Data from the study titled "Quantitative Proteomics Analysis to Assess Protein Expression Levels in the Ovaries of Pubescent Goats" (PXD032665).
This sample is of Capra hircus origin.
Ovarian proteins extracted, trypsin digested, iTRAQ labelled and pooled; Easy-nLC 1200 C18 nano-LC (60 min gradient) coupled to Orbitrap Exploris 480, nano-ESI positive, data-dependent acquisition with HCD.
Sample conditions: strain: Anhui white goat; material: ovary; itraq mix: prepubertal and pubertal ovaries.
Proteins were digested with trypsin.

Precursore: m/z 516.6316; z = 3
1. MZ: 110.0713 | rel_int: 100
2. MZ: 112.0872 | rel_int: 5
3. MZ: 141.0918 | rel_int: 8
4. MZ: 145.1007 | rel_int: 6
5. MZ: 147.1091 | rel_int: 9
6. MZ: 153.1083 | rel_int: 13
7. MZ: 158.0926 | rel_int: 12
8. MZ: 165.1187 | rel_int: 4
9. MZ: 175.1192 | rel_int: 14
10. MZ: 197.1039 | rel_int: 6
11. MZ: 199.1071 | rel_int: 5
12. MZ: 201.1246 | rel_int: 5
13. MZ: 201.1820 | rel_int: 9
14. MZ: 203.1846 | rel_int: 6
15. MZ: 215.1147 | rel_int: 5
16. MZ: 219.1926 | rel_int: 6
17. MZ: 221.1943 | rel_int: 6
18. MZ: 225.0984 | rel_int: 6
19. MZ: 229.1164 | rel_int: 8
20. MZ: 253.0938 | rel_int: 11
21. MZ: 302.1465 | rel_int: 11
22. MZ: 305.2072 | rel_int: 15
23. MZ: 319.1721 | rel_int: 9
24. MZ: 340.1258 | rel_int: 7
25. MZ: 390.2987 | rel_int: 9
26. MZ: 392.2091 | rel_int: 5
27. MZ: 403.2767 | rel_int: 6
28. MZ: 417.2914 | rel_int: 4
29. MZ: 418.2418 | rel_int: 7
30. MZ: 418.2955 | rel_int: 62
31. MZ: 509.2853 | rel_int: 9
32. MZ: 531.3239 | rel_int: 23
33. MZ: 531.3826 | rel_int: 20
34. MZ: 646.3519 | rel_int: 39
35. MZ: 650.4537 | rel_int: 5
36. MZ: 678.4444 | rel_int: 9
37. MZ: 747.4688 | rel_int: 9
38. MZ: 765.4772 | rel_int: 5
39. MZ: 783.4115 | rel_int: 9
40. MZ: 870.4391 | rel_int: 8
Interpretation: (+304.21)-LLFSHDLVSGR
Confidence: secure
Alternatives: none found
Molecular formula: C63[13C]7H114N19[15N]O19
Backbone bonds with an ion: 9 of 10
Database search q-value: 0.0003
Source protein: (E3-independent) E2 ubiquitin-conjugating enzyme (UBE2O, A0A452G267)
Measured neutral mass: 1546.873 Da
Assigned peaks:
110.07,immonium H
112.09,immonium R-NH3
158.09,y1-NH3
175.12,y1
197.10,internal-SH-CO
201.12,internal-DL-CO
215.11,y2-NH3
225.10,internal-SH
229.12,internal-DL
253.09,internal-HD
302.15,y3-NH3
319.17,y3
340.13,internal-SHD
390.30,a1
392.21,y7 2+
418.24,y4
418.30,b1
509.29,b6 2+
531.32,y5
531.38,b2
646.35,y6
650.45,a3
678.44,b3
747.47,b4-H2O
765.48,b4
783.41,y7
870.44,y8